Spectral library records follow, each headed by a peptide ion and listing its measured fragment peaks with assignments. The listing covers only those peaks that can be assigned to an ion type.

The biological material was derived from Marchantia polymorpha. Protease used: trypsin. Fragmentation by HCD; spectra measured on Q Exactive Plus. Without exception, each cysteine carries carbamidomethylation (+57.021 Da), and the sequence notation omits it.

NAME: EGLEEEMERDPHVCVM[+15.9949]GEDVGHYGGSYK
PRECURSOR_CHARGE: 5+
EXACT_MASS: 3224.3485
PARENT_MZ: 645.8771
mass | Intensity (%) | Annotation
--- | --- | ---
102.055 | 24 | a1
110.071 | 18 | H immonium
129.102 | 17 | y1-H2O
130.086 | 8 | y1-NH3
136.075 | 20 | Y immonium
143.118 | 9 | int(GL-CO)
147.113 | 13 | y1
169.060 | 12 | b2-H2O
171.113 | 5 | int(GL)
187.071 | 11 | b2
215.139 | 5 | int(LE-CO)
235.119 | 30 | int(PH)
237.134 | 13 | int(HV)
243.133 | 12 | int(LE)
282.144 | 11 | b3-H2O
406.189 | 13 | y7 2+
411.184 | 5 | b4-H2O
434.699 | 10 | y8 2+
484.235 | 21 | y9 2+
511.249 | 11 | y5
532.217 | 6 | int(MERD)
541.746 | 7 | y10 2+
634.778 | 10 | y12 2+
637.606 | 13 | y17 3+
669.959 | 100 | y18 3+
674.311 | 14 | y6
757.830 | 5 | y14 2+
805.841 | 5 | y15-CH4SO 2+
811.374 | 6 | y7
837.849 | 12 | y15 2+
847.346 | 7 | b14-H2O 2+
868.393 | 12 | y8
887.378 | 12 | y16 2+
//
Reliability: 0.95

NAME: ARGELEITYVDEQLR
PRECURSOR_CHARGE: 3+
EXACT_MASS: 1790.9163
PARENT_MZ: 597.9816
mass | Intensity (%) | Annotation
--- | --- | ---
102.055 | 10 | E immonium
136.075 | 100 | Y immonium
175.118 | 21 | y1
197.128 | 7 | int(IT-H2O)
215.139 | 7 | int(IT)
235.143 | 37 | int(YV-CO)
237.122 | 14 | int(TY-CO)
242.149 | 8 | int(QL)
263.138 | 12 | int(YV)
265.117 | 7 | int(TY)
288.203 | 6 | y2
416.261 | 7 | y3
426.731 | 11 | b8-H2O 2+
435.738 | 13 | b8 2+
527.295 | 10 | b5
545.303 | 20 | y4
628.339 | 6 | a6
656.334 | 63 | b6
660.330 | 66 | y5
759.397 | 56 | y6
769.417 | 23 | b7
852.458 | 25 | b8-H2O
922.461 | 37 | y7
1005.530 | 6 | a9
1023.506 | 17 | y8
1033.526 | 14 | b9
//
Reliability: 0.99

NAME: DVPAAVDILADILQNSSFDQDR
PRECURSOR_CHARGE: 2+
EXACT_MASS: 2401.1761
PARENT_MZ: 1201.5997
mass | Intensity (%) | Annotation
--- | --- | ---
120.080 | 16 | F immonium
169.096 | 18 | int(PA)
175.118 | 33 | y1
240.132 | 38 | int(PAA)
290.141 | 15 | y2
339.200 | 41 | int(VPAA)
383.186 | 14 | b4
418.202 | 31 | y3
436.216 | 30 | b5-H2O
454.225 | 100 | b5
533.223 | 20 | y4
553.287 | 28 | b6
567.310 | 20 | int(PAAVDI)
668.323 | 20 | b7
767.332 | 22 | y6
781.397 | 28 | b8
854.359 | 30 | y7
894.476 | 14 | b9
968.394 | 41 | y8
1079.422 | 17 | y9-NH3
1094.538 | 40 | y20 2+
1096.460 | 58 | y9
1209.533 | 58 | y10
1322.616 | 29 | y11
1437.649 | 66 | y12
1508.682 | 83 | y13
1621.737 | 43 | y14
1849.852 | 26 | y16
//
Reliability: 0.99

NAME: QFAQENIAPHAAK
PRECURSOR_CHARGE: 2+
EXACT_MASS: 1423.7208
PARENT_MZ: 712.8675
mass | Intensity (%) | Annotation
--- | --- | ---
101.071 | 17 | a1
102.055 | 7 | E immonium
110.071 | 25 | H immonium
120.081 | 9 | F immonium
129.102 | 31 | y1-H2O
130.086 | 10 | y1-NH3
147.113 | 20 | y1
200.102 | 19 | int(AQ)
218.149 | 22 | y2
235.118 | 13 | int(PH)
248.139 | 54 | a2
258.125 | 11 | b2-H2O
259.107 | 12 | b2-NH3
276.134 | 32 | b2
289.186 | 21 | y3
306.156 | 11 | int(APH)
329.158 | 10 | b3-H2O
330.142 | 27 | b3-NH3
347.170 | 35 | b3
377.192 | 20 | int(APHA)
426.246 | 19 | y4
457.220 | 8 | b4-H2O
458.202 | 14 | b4-NH3
523.298 | 100 | y5
530.777 | 9 | y10-H2O 2+
559.771 | 23 | b10-H2O 2+
587.244 | 13 | b5-NH3
594.335 | 58 | y6
595.782 | 8 | b11-NH3 2+
630.808 | 8 | b12-H2O 2+
703.860 | 99 | p-H2O 2+
707.413 | 19 | y7
813.388 | 8 | b7-H2O
814.370 | 18 | b7-NH3
821.465 | 41 | y8
950.499 | 49 | y9
1061.530 | 11 | y10-NH3
1149.600 | 46 | y11
//
Reliability: 0.99